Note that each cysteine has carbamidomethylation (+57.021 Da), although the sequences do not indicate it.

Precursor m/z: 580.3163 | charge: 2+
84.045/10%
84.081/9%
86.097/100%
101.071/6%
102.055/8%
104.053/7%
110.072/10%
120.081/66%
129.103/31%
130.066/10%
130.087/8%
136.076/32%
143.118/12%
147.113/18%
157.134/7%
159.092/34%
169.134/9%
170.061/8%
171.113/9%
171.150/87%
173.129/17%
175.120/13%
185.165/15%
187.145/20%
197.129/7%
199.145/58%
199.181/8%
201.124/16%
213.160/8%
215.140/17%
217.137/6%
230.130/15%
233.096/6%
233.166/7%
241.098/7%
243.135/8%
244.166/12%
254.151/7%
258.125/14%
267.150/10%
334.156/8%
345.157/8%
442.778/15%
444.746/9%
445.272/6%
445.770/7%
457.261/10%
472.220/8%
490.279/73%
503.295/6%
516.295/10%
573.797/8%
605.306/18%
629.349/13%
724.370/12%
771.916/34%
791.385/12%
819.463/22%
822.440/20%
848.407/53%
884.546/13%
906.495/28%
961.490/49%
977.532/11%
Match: VVLGWDPAFR
Estimated confidence: 99%
Modified residues: none
Elemental formula: C56H82N14O13
Calculated mass: 1158.6186 Da
Bond coverage: 6 of 9
Observed mass: 1158.618 Da
Ion assignments: 86.097 [Imm-L/I], 120.081 [Imm-F], 143.118 [internal LG-CO], 159.092 [Imm-W], 171.113 [internal LG], 171.150 [a2], 175.120 [y1], 185.165 [internal VL-CO], 199.145 [b2], 213.160 [internal VL], 472.220 [internal LGWD], 490.279 [y4], 605.306 [y5], 791.385 [y6], 848.407 [y7], 961.490 [y8]

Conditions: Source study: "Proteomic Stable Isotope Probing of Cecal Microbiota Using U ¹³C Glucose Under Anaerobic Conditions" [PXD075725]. Cleaved with trypsin. Run on Orbitrap Fusion Lumos, fragmented with HCD.